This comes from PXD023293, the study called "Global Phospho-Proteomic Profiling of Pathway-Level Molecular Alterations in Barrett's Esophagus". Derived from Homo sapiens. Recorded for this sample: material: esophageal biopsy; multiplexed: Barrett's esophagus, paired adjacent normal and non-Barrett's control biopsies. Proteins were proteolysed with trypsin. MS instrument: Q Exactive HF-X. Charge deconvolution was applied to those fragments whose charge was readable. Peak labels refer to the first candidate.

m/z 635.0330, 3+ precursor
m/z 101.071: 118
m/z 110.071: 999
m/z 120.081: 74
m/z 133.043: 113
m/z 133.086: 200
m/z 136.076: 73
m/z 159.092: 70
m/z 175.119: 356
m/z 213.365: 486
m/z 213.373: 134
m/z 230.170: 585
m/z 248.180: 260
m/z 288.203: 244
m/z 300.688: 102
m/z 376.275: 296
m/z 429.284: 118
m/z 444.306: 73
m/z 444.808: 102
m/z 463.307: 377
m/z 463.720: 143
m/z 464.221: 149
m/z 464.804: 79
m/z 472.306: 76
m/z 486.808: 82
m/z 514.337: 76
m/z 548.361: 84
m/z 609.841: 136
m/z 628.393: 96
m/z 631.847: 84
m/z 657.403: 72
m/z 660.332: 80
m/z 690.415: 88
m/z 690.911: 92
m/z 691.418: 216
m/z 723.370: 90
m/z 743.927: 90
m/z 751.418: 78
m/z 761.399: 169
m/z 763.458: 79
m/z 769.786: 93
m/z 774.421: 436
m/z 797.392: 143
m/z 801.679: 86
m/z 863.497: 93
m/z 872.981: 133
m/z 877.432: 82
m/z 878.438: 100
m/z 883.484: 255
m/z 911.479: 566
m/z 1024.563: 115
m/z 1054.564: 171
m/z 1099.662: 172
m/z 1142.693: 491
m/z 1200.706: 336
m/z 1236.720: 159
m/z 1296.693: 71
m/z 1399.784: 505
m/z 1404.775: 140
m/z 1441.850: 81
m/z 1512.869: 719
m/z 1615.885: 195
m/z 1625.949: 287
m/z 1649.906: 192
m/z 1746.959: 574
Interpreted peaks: 101.071 = imm Q; 133.043 = imm C(cam); 175.119 = y1; 230.170 = tag ion; 288.203 = y2; 429.284 = b4^2+; 464.804 = b5^2+; 514.337 = b6^2+; 628.393 = b8^2+; 743.927 = b10^2+; 761.399 = y6; 1142.693 = b7; 1615.885 = b11
First choice: (tmt)-AK(tmt)QAAVDIC(cam)AELR (probable)
Molecular formula: C76[13C]8H145N21[15N]2O24S
Calculated monoisotopic mass: 1902.0763 Da
Precursor mass error: +0.5 ppm
Bond coverage: 8 of 12
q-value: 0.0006
Protein match: Mitochondrial dynamics protein MIEF1 (MIEF1, Q9NQG6)
Position in protein: 157-169
Taxon: Homo sapiens